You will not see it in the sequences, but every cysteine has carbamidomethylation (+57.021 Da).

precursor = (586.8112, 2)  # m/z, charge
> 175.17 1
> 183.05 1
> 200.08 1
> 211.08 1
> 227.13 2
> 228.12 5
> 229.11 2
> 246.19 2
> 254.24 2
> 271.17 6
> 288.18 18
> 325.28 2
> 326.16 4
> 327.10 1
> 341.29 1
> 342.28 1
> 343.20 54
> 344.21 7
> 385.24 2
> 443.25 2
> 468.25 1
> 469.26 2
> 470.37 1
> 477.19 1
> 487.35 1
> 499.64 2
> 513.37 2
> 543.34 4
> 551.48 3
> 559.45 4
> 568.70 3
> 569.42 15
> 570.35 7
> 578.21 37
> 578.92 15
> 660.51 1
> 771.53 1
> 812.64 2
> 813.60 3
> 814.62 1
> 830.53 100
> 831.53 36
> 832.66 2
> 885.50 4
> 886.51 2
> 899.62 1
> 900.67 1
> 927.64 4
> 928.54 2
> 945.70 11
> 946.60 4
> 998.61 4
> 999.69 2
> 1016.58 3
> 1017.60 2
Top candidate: LNDTRVMPAR
Estimated confidence: 75%
Also possible: other, 25%
Neutral mass: 1171.608 Da
Ions assigned:
y3 or b3: 343.20
precursor-H2O²⁺: 578.21
y7: 830.53
y7 isotope: 831.53
y8: 945.70
y8 isotope: 946.60
b9: 998.61
b9 isotope: 999.69

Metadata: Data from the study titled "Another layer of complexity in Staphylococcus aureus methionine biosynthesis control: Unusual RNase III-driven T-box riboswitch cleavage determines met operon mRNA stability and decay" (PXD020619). The sample was taken from Staphylococcus aureus subsp. aureus str. Newman. Digest: trypsin. Fragment tolerance: 0.5 m/z.